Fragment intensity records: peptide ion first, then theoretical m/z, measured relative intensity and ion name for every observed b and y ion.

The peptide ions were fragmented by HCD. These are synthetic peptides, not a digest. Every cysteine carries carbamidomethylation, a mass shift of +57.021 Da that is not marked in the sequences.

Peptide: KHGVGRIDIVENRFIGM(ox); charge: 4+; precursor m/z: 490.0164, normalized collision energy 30
[
x 166.053, RelativeIntensity 79.10, id y1
x 223.075, RelativeIntensity 86.33, id y2
x 266.161, RelativeIntensity 16.17, id b2
x 288.500, RelativeIntensity 2.84, id b8+++
x 323.183, RelativeIntensity 1.07, id b3
x 336.159, RelativeIntensity 4.51, id y3
x 422.251, RelativeIntensity 0.90, id b4
x 432.246, RelativeIntensity 25.88, id b8++
x 440.246, RelativeIntensity 2.64, id b12+++
x 488.788, RelativeIntensity 37.45, id b9++
x 492.279, RelativeIntensity 24.67, id b13+++
x 538.322, RelativeIntensity 18.59, id b10++
x 541.302, RelativeIntensity 41.48, id b14+++
x 578.997, RelativeIntensity 73.78, id b15+++
x 598.004, RelativeIntensity 100.00, id b16+++
x 602.844, RelativeIntensity 10.33, id b11++
x 610.321, RelativeIntensity 13.17, id y16+++
x 639.328, RelativeIntensity 4.11, id y5
x 659.865, RelativeIntensity 1.47, id b12++
x 753.371, RelativeIntensity 10.53, id y6
x 811.450, RelativeIntensity 5.73, id b14++
x 846.448, RelativeIntensity 1.95, id y15++
x 882.414, RelativeIntensity 9.04, id y7
]

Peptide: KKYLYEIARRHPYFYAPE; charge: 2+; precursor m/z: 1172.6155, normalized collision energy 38
[
x 148.060, RelativeIntensity 3.70, id y1
x 245.113, RelativeIntensity 100.00, id y2
x 257.197, RelativeIntensity 23.49, id b2
x 316.150, RelativeIntensity 11.63, id y3
x 420.261, RelativeIntensity 24.43, id b3
x 533.345, RelativeIntensity 17.53, id b4
x 661.391, RelativeIntensity 5.40, id b10++
x 696.408, RelativeIntensity 8.93, id b5
x 729.920, RelativeIntensity 5.67, id b11++
x 760.394, RelativeIntensity 12.14, id y12++
x 824.915, RelativeIntensity 4.64, id y13++
x 825.451, RelativeIntensity 18.01, id b6
x 859.978, RelativeIntensity 5.73, id b13++
x 933.512, RelativeIntensity 7.81, id b14++
x 938.535, RelativeIntensity 8.83, id b7
x 1009.572, RelativeIntensity 8.56, id b8
x 1015.044, RelativeIntensity 8.36, id b15++
x 1044.521, RelativeIntensity 6.99, id y16++
x 1050.562, RelativeIntensity 6.77, id b16++
x 1108.568, RelativeIntensity 19.96, id y17++
x 1165.673, RelativeIntensity 8.92, id b9
x 1179.558, RelativeIntensity 14.11, id y9
]

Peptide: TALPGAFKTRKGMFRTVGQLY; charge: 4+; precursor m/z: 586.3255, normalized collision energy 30
[
x 173.092, RelativeIntensity 82.67, id b2
x 182.081, RelativeIntensity 99.12, id y1
x 286.176, RelativeIntensity 21.26, id b3
x 295.165, RelativeIntensity 19.25, id y2
x 588.663, RelativeIntensity 65.62, id b16+++
x 611.338, RelativeIntensity 6.35, id y15+++
x 635.017, RelativeIntensity 3.10, id y16+++
x 640.693, RelativeIntensity 4.71, id b18+++
x 654.024, RelativeIntensity 5.99, id y17+++
x 658.356, RelativeIntensity 2.19, id b7
x 680.382, RelativeIntensity 5.90, id b13++
x 683.379, RelativeIntensity 56.25, id b19+++
x 686.375, RelativeIntensity 100.00, id y18+++
x 721.074, RelativeIntensity 19.74, id b20+++
x 724.070, RelativeIntensity 34.40, id y19+++
x 747.749, RelativeIntensity 3.49, id y20+++
x 778.922, RelativeIntensity 4.08, id y13++
x 842.969, RelativeIntensity 3.25, id y14++
x 882.491, RelativeIntensity 51.56, id b16++
x 916.504, RelativeIntensity 6.49, id y15++
x 952.022, RelativeIntensity 3.04, id y16++
x 980.533, RelativeIntensity 7.20, id y17++
x 1024.565, RelativeIntensity 10.06, id b19++
x 1029.059, RelativeIntensity 5.27, id y18++
]

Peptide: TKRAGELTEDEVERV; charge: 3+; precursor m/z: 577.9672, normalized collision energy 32
[
x 118.086, RelativeIntensity 2.07, id y1
x 230.150, RelativeIntensity 0.70, id b2
x 251.653, RelativeIntensity 2.48, id y4++
x 257.658, RelativeIntensity 0.70, id b5++
x 274.187, RelativeIntensity 15.09, id y2
x 322.180, RelativeIntensity 11.54, id b6++
x 373.688, RelativeIntensity 1.41, id y6++
x 378.722, RelativeIntensity 34.28, id b7++
x 386.251, RelativeIntensity 4.63, id b3
x 403.230, RelativeIntensity 43.02, id y3
x 429.246, RelativeIntensity 30.37, id b8++
x 438.209, RelativeIntensity 0.83, id y7++
x 457.288, RelativeIntensity 2.05, id b4
x 488.733, RelativeIntensity 4.35, id y8++
x 493.767, RelativeIntensity 20.70, id b9++
x 502.298, RelativeIntensity 53.86, id y4
x 545.275, RelativeIntensity 4.77, id y9++
x 551.280, RelativeIntensity 28.76, id b10++
x 615.802, RelativeIntensity 11.03, id b11++
x 631.341, RelativeIntensity 46.70, id y5
x 643.352, RelativeIntensity 42.58, id b6
x 665.336, RelativeIntensity 3.52, id b12++
x 746.368, RelativeIntensity 100.00, id y6
x 751.876, RelativeIntensity 8.70, id y13++
x 756.436, RelativeIntensity 35.16, id b7
x 807.908, RelativeIntensity 0.89, id b14++
x 815.923, RelativeIntensity 2.20, id y14++
x 875.411, RelativeIntensity 63.33, id y7
x 976.458, RelativeIntensity 30.66, id y8
x 986.527, RelativeIntensity 6.20, id b9
x 1089.542, RelativeIntensity 1.36, id y9
x 1101.553, RelativeIntensity 4.45, id b10
x 1230.596, RelativeIntensity 1.42, id b11
]

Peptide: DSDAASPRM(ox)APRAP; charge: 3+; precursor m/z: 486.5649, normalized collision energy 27
[
x 116.071, RelativeIntensity 1.67, id y1
x 187.108, RelativeIntensity 0.59, id y2
x 203.066, RelativeIntensity 18.63, id b2
x 318.093, RelativeIntensity 15.22, id b3
x 389.130, RelativeIntensity 4.68, id b4
x 440.262, RelativeIntensity 1.55, id y4
x 456.248, RelativeIntensity 14.78, id y8++
x 460.167, RelativeIntensity 1.96, id b5
x 499.764, RelativeIntensity 38.57, id y9++
x 535.282, RelativeIntensity 71.58, id y10++
x 570.801, RelativeIntensity 70.61, id y11++
x 628.314, RelativeIntensity 100.00, id y12++
x 658.334, RelativeIntensity 0.89, id y6
x 671.830, RelativeIntensity 5.03, id y13++
]

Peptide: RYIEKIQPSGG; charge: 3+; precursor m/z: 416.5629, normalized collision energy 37
[
x 133.061, RelativeIntensity 47.71, id y2
x 220.093, RelativeIntensity 7.70, id y3
x 317.146, RelativeIntensity 16.32, id y4
x 320.172, RelativeIntensity 33.47, id b2
x 345.700, RelativeIntensity 1.68, id b5++
x 402.242, RelativeIntensity 10.84, id b6++
x 433.256, RelativeIntensity 32.98, id b3
x 466.272, RelativeIntensity 5.61, id b7++
x 546.290, RelativeIntensity 2.09, id y10++
x 562.298, RelativeIntensity 100.00, id b4
x 690.393, RelativeIntensity 25.39, id b5
x 803.477, RelativeIntensity 4.88, id b6
x 931.536, RelativeIntensity 4.16, id b7
]

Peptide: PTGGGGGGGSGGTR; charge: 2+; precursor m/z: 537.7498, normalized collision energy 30
[
x 199.108, RelativeIntensity 30.88, id b2
x 256.129, RelativeIntensity 9.20, id b3
x 477.242, RelativeIntensity 5.00, id y5
x 489.223, RelativeIntensity 24.49, id y13++
x 591.284, RelativeIntensity 7.12, id y7
x 648.306, RelativeIntensity 13.44, id y8
x 705.327, RelativeIntensity 16.52, id y9
x 762.349, RelativeIntensity 20.65, id y10
x 819.370, RelativeIntensity 22.79, id y11
x 876.392, RelativeIntensity 100.00, id y12
x 977.440, RelativeIntensity 55.03, id y13
]

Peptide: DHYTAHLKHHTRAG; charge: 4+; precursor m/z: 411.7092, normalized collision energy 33
[
x 253.093, RelativeIntensity 100.00, id b2
x 271.146, RelativeIntensity 96.24, id y5++
x 303.178, RelativeIntensity 9.91, id y3
x 339.675, RelativeIntensity 66.21, id y6++
x 352.865, RelativeIntensity 35.94, id y9+++
x 363.154, RelativeIntensity 16.08, id b6++
x 403.723, RelativeIntensity 9.63, id y7++
x 404.225, RelativeIntensity 97.80, id y4
x 410.227, RelativeIntensity 17.21, id y11+++
x 414.204, RelativeIntensity 8.36, id b10+++
x 416.156, RelativeIntensity 15.61, id b3
x 460.265, RelativeIntensity 45.14, id y8++
x 464.581, RelativeIntensity 32.81, id y12+++
x 517.204, RelativeIntensity 11.64, id b4
x 528.794, RelativeIntensity 29.17, id y9++
x 541.284, RelativeIntensity 61.38, id y5
x 564.313, RelativeIntensity 23.67, id y10++
x 588.241, RelativeIntensity 17.21, id b5
x 614.837, RelativeIntensity 20.63, id y11++
x 678.343, RelativeIntensity 35.11, id y6
x 806.438, RelativeIntensity 14.07, id y7
]

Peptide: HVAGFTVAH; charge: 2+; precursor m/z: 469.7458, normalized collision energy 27
[
x 156.077, RelativeIntensity 100.00, id y1
x 227.114, RelativeIntensity 46.00, id y2
x 237.135, RelativeIntensity 85.01, id b2
x 307.158, RelativeIntensity 0.77, id b6++
x 308.172, RelativeIntensity 7.82, id b3
x 326.182, RelativeIntensity 7.54, id y3
x 356.692, RelativeIntensity 0.75, id b7++
x 365.193, RelativeIntensity 2.58, id b4
x 392.211, RelativeIntensity 0.46, id b8++
x 401.216, RelativeIntensity 0.66, id y8++
x 427.230, RelativeIntensity 5.88, id y4
x 512.262, RelativeIntensity 6.38, id b5
x 574.298, RelativeIntensity 3.12, id y5
x 613.309, RelativeIntensity 14.14, id b6
x 631.320, RelativeIntensity 11.92, id y6
x 702.357, RelativeIntensity 82.76, id y7
x 712.378, RelativeIntensity 13.64, id b7
x 783.415, RelativeIntensity 26.34, id b8
x 801.425, RelativeIntensity 21.06, id y8
]

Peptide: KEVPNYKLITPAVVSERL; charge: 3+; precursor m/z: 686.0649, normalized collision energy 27
[
x 132.102, RelativeIntensity 11.44, id y1
x 258.145, RelativeIntensity 7.82, id b2
x 288.203, RelativeIntensity 3.98, id y2
x 357.213, RelativeIntensity 41.99, id b3
x 417.246, RelativeIntensity 1.59, id y3
x 430.237, RelativeIntensity 2.55, id b7++
x 435.756, RelativeIntensity 59.08, id y8++
x 486.280, RelativeIntensity 15.09, id y9++
x 486.779, RelativeIntensity 23.36, id b8++
x 504.278, RelativeIntensity 16.53, id y4
x 543.321, RelativeIntensity 14.22, id b9++
x 568.309, RelativeIntensity 4.51, id b5
x 593.845, RelativeIntensity 13.77, id b10++
x 603.346, RelativeIntensity 28.27, id y5
x 642.372, RelativeIntensity 6.46, id b11++
x 677.890, RelativeIntensity 5.37, id b12++
x 702.414, RelativeIntensity 23.80, id y6
x 727.424, RelativeIntensity 4.76, id b13++
x 731.372, RelativeIntensity 12.21, id b6
x 773.452, RelativeIntensity 16.19, id y7
x 850.491, RelativeIntensity 30.37, id y15++
x 859.467, RelativeIntensity 10.14, id b7
x 870.504, RelativeIntensity 100.00, id y8
x 900.025, RelativeIntensity 8.26, id y16++
x 964.546, RelativeIntensity 6.12, id y17++
x 971.552, RelativeIntensity 34.72, id y9
x 972.551, RelativeIntensity 16.46, id b8
x 1084.636, RelativeIntensity 13.94, id y10
x 1085.635, RelativeIntensity 13.92, id b9
x 1186.683, RelativeIntensity 14.00, id b10
x 1197.720, RelativeIntensity 7.64, id y11
]